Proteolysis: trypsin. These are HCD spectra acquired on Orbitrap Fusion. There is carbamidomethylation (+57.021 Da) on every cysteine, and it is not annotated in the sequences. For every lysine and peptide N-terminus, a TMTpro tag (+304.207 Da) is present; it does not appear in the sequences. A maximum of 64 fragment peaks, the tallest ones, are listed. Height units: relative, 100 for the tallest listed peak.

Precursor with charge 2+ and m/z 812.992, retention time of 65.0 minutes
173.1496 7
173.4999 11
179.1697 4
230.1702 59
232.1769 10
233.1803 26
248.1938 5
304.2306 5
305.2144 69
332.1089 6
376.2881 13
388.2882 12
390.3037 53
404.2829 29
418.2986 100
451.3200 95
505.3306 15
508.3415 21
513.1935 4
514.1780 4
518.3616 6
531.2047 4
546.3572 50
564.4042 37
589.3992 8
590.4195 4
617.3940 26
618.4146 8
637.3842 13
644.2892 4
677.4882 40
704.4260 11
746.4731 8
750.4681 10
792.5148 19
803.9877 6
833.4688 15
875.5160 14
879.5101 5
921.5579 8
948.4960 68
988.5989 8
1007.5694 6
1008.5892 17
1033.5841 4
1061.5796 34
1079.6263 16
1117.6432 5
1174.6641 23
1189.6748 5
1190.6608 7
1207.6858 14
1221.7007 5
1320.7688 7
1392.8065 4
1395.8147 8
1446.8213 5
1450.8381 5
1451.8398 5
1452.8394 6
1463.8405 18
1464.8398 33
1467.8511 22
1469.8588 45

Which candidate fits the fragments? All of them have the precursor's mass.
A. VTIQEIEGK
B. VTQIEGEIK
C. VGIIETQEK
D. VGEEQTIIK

Answer: A
The number of matched b and y ions is 15 for A, 11 for B, 4 for C and 8 for D.

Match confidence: 99%
Assigned peaks:
- 451.3200: y1
- 508.3415: y2
- 637.3842: y3
- 750.4681: y4
- 879.5101: y5
- 1007.5694: y6
- 1221.7007: y8
- 404.2829: b1
- 505.3306: b2
- 618.4146: b3
- 746.4731: b4
- 875.5160: b5
- 988.5989: b6
- 1117.6432: b7
- 1174.6641: b8
- 376.2881: a1
- 590.4195: a3
- 803.9877: parent-18^2
- 305.2144: tag ion